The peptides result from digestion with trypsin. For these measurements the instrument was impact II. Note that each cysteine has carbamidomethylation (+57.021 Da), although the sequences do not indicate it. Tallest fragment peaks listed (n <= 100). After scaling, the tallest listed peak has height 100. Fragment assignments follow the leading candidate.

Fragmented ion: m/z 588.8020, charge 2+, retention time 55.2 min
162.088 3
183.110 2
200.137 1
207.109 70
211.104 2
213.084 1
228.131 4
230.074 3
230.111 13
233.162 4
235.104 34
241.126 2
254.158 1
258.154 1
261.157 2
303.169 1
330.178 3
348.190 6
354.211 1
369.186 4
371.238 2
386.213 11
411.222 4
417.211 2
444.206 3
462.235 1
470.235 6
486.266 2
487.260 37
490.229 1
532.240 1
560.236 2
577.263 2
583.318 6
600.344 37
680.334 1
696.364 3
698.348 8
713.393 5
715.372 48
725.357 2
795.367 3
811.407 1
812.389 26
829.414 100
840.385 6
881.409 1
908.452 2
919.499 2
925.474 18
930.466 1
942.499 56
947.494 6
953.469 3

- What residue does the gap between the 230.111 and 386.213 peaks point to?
  Subtraction gives 156.102, which matches the residue mass of arginine (R) (156.101).

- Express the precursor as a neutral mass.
  The value is 1175.589 Da, the product of (m/z − 1.00728) and 2.

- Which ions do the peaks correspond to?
  230.111 y2 +PN | 386.213 y3 +R | 487.260 y4 +T | 600.344 y5 +L | 715.372 y6 +D | 829.414 y7 +N | 942.499 y8 +L | 235.104 b2 +SF | 348.190 b3 +L | 462.235 b4 +N | 577.263 b5 +D | 947.494 b8 +LTR | 213.084 y2-NH3 | 369.186 y3-NH3 | 470.235 y4-NH3 | 583.318 y5-NH3 | 698.348 y6-NH3 | 811.407 y7-H2O | 812.389 y7-NH3 | 925.474 y8-NH3 | 330.178 b3-H2O | 560.236 b5-NH3 | 930.466 b8-NH3 | 207.109 a2 | 919.499 a8 | 230.074 int(ND) | 233.162 int(FL-CO) | 258.154 int(TR) | 261.157 int(FL) | 371.238 int(LTR) | 444.206 int(NDLT) | 486.266 int(DLTR) | 490.229 int(FLND)

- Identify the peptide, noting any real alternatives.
  SFLNDLTRPN
Est. probability: 99%

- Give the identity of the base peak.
  At m/z 829.414: y7, corresponding to the last 7 residues (NDLTRPN), charge 1+.

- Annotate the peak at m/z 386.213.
  m/z 386.213 is identified as y3, representing the last 3 residues (RPN), charge 1+.